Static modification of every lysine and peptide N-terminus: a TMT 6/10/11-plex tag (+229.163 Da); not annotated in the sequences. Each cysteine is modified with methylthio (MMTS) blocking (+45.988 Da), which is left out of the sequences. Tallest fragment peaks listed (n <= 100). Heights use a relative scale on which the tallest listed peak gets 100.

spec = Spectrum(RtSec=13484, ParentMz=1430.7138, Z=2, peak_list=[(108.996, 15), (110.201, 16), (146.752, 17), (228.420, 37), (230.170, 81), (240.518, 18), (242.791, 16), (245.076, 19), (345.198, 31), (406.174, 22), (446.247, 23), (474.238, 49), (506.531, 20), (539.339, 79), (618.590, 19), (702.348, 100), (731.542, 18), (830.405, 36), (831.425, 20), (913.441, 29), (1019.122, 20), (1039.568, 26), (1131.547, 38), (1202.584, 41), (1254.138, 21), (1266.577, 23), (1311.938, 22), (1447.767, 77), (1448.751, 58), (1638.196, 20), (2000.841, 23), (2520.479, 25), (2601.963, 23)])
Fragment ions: 539.339 is y2 +YK, 1039.568 is y7, 1447.767 is y11, 345.198 is b1 +D, 474.238 is b2 +E, 702.348 is b4 +ID, 830.405 is b5 +Q, 1266.577 is b9, 913.441 is b6-64, 1131.547 is b8-64, 1202.584 is b9-64, 446.247 is a2, 230.170 is cleaved tag
Proposed peptides:
- DEIDQM[Oxidation]FAAFPPDVTGNLDYK - probable
Chemical formula: C123[13C]8H196N26[15N]2O41S; Calculated mass: 2859.4043 Da; Precursor error: +3.1 ppm; Explained intensity: 59%; Species: Oryctolagus cuniculus; Observed mass: 2859.413 Da

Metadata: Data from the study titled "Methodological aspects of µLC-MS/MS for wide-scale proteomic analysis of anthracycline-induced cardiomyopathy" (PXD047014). Biological source: Oryctolagus cuniculus. Sample details: strain: New Zealand White; material: left ventricular myocardium; tmt channels: daunorubicin-treated and saline control, 3 animals each. Proteins were cut into peptides with trypsin. Fragmentation: HCD; instrument: Q Exactive.